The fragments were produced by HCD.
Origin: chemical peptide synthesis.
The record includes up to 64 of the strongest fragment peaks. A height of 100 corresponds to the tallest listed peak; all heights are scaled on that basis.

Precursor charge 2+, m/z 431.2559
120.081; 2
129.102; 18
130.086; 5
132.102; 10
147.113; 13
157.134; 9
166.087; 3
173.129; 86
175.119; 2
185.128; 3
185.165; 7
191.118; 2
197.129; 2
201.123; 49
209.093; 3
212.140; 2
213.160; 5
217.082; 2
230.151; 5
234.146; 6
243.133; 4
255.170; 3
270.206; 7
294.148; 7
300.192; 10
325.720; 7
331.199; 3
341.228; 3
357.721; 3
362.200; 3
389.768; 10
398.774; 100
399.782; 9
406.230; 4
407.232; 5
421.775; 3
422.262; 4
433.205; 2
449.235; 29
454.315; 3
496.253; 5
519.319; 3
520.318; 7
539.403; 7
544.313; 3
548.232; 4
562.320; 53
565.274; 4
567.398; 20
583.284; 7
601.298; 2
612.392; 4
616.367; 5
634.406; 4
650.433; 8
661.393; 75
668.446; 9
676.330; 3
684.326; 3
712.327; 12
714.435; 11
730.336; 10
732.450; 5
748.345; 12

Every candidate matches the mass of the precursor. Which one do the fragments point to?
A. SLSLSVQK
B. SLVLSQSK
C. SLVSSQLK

The peptide is SLVLSQSK (B).

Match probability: 99%
Annotated peaks: a2 at 173.129, y6 at 661.393, y5 at 562.320, b2 at 201.123, y4 at 449.235, y1-H2O at 129.102, y1 at 147.113, b3 at 300.192, LV-CO internal at 185.165, y2 at 234.146, LV internal at 213.160, y1-NH3 at 130.086, y3 at 362.200, y6++ at 331.199, y5-H2O at 544.313